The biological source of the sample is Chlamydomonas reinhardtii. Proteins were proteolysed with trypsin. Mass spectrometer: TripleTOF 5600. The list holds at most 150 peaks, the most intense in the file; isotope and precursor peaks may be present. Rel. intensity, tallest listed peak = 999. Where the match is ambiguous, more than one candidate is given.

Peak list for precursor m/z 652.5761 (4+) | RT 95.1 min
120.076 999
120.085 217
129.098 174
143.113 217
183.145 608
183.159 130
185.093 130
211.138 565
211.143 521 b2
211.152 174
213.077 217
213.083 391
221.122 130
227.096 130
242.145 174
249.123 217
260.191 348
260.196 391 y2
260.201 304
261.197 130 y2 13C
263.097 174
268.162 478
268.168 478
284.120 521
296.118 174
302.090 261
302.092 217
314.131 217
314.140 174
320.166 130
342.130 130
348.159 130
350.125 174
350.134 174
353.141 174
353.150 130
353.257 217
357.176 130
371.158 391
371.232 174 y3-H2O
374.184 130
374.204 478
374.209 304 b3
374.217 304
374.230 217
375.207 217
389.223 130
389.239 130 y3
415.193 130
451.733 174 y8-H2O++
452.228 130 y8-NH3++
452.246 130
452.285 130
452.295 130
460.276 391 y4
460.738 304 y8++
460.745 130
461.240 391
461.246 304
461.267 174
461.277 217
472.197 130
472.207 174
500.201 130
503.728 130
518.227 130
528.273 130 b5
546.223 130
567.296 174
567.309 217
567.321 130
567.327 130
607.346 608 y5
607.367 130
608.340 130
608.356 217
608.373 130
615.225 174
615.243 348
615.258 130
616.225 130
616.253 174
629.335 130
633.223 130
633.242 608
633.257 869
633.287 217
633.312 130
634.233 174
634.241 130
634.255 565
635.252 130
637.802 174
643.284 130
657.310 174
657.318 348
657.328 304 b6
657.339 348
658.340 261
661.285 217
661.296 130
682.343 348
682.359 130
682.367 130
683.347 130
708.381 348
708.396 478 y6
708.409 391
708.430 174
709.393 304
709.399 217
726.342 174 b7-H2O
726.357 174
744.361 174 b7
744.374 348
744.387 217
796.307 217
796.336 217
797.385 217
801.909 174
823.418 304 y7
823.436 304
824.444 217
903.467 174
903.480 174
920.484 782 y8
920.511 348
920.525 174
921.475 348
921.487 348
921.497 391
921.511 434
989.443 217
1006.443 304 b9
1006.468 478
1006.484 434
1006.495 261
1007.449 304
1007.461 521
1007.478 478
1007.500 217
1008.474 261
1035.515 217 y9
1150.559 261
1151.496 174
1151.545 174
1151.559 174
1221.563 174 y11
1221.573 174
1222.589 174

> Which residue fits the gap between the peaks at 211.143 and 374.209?
Gap: 163.066 | Match: tyrosine (Y) | Residue mass: 163.063

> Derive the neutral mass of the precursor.
With 1.00728 as the proton mass, (m/z − 1.00728) × 4 = 2606.275 Da.

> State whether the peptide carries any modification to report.
Modifications to report: none.

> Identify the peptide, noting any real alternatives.
PLYPGESFDPLGLADDPDTFAELK (0.99)